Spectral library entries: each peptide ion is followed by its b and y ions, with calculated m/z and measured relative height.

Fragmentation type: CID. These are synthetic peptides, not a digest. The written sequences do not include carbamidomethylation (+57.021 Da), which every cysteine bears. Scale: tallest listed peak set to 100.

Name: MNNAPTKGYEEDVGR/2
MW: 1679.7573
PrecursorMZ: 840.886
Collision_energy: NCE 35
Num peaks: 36
246.091 5 b2+
331.209 34 y3+
360.134 8 b3+
379.187 3 b7++
431.171 10 b4+
434.196 2 y7++
446.236 8 y4+
462.707 3 y8++
528.224 2 b5+
553.750 1 b10++
575.278 9 y5+
577.278 3 y10++
618.272 1 b11++
625.804 19 y11++
629.271 2 b6+
661.323 11 y12++
704.321 10 y6+
718.344 19 y13++
725.319 3 b13++
757.366 9 b7+
775.366 13 y14++
814.388 10 b8+
867.384 9 y7+
924.406 73 y8+
977.451 3 b9+
1052.501 7 y9+
1106.494 7 b10+
1153.548 9 y10+
1235.536 5 b11+
1250.601 100 y11+
1321.638 8 y12+
1350.563 29 b12+
1435.681 3 y13+
1449.631 3 b13+
1506.653 1 b14+
1549.724 1 y14+

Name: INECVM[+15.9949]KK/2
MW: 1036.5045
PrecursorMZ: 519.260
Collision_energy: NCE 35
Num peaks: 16
147.113 1 y1+
228.134 16 b2+
261.159 1 y4++
275.208 3 y2+
341.175 2 y5++
357.177 11 b3+
405.696 16 y6++
422.243 14 y3+
446.207 5 b7++
462.717 100 y7++
616.276 8 b5+
681.342 33 y5+
763.311 7 b6+
810.385 51 y6+
891.406 8 b7+
924.428 15 y7+

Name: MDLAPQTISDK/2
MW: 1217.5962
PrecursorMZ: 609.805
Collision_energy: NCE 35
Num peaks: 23
247.075 9 b2+
262.140 1 y2+
282.155 1 y5++
349.172 6 y3+
360.159 23 b3+
394.711 2 y7++
430.230 1 y8++
431.196 30 b4+
462.256 1 y4+
486.772 3 y9++
528.249 1 b5+
544.285 1 y10++
563.304 2 y5+
656.307 1 b6+
691.362 1 y6+
757.355 1 b7+
788.415 100 y7+
859.452 21 y8+
870.439 5 b8+
957.471 1 b9+
972.536 13 y9+
1072.498 1 b10+
1087.563 4 y10+

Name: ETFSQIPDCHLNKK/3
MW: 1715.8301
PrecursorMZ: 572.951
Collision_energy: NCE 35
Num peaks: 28
195.129 1 y3++
231.098 1 b2+
251.671 1 y4++
275.208 1 y2+
320.200 1 y5++
378.166 1 b3+
389.251 1 y3+
400.216 6 y6++
457.729 3 y7++
465.198 1 b4+
502.335 1 y4+
506.256 100 y8++
562.798 78 y9++
593.257 1 b5+
626.827 29 y10++
639.394 1 y5+
664.801 1 b11++
670.343 42 y11++
706.341 3 b6+
721.822 1 b12++
743.877 25 y12++
785.870 2 b13++
794.401 1 y13++
799.424 1 y6+
803.393 1 b7+
914.451 1 y7+
918.420 1 b8+
1011.504 1 y8+